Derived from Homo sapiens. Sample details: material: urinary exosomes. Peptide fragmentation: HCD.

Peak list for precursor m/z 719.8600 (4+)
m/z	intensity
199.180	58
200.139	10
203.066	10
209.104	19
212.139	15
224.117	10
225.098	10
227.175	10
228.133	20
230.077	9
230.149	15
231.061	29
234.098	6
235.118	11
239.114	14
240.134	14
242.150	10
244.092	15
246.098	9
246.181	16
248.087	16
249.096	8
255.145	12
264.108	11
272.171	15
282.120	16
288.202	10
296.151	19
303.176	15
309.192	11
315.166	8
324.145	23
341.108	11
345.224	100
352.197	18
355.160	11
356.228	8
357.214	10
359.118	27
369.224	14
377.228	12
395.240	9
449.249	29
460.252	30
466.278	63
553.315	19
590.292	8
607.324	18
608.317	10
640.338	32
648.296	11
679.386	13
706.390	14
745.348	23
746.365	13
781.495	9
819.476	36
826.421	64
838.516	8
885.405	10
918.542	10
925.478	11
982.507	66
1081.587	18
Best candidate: [Carbamyl]-LVGERSIYC[Carbamidomethyl]TSKDDQVGVWSSPPPR
Assignment confidence: probable, 90%
Modifications: carbamylation on the N-terminus and carbamidomethylation on C9
Theoretical neutral mass: 2875.3923 Da
Error: +6.5 ppm
Backbone bonds with an ion: 9 of 24
Source protein: Complement receptor type 1 (CR1, P17927)
Position in protein: 1560-1584
Neutral mass: 2875.411 Da
Order not fixed by the main ion series: L1-Q15, P24-R25
Ion assignments: y2-NH3 at 255.145; y2 at 272.171; y3-NH3 at 352.197; int DDQ at 359.118; y3 at 369.224; y4-NH3 at 449.249; y4 at 466.278; y5 at 553.315; y6 at 640.338; b19 3+ at 746.365; y7 at 826.421; y8 at 925.478; y9 at 982.507; y10 at 1081.587